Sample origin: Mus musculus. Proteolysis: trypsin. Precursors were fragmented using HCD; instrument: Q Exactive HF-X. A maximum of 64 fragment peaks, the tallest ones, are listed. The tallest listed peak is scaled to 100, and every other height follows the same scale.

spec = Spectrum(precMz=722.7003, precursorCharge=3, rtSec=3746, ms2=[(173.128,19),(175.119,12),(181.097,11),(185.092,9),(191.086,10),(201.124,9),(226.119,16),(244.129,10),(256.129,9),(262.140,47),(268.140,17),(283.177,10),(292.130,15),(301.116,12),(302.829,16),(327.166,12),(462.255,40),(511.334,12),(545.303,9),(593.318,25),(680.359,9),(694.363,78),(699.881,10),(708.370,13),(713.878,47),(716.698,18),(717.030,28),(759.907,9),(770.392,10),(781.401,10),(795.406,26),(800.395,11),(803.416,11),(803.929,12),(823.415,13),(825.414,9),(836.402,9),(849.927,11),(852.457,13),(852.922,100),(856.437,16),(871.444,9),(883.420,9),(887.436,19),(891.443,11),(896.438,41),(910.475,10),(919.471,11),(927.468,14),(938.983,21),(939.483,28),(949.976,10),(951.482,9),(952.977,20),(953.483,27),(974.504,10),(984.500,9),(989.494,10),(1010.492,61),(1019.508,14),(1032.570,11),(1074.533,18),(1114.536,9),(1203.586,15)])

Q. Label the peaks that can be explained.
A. 262.140 y2 +DK, 462.255 y4 +SL, 800.395 y14 2+, 849.927 y15 2+ +V, 949.976 y17 2+ +TV, 268.140 b2 +(pyro)-QR, 713.878 b13 2+, 795.406 b14 2+ +Y, 852.922 b15 2+ +D, 896.438 b16 2+ +S, 952.977 b17 2+ +L, 1010.492 b18 2+ +D, 244.129 y2-H2O, 1019.508 y18-NH3 2+, 226.119 b4-NH3 2+, 887.436 b16-H2O 2+, 716.698 prec-H2O 3+, 717.030 prec-NH3 3+, 173.128 int. TV-CO, 201.124 int. TV, 953.483 b17 2+ M+1

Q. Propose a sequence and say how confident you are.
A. (pyro)-QRTVVTVREGMSVYDSLDK (0.99)

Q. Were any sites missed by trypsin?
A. 2, on the C-terminal side of R2 and R8.

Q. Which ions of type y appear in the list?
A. y2, y4, y14, y15 and y17.

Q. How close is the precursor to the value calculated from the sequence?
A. The calculated m/z comes out at 722.7002, for an error of +0.2 ppm.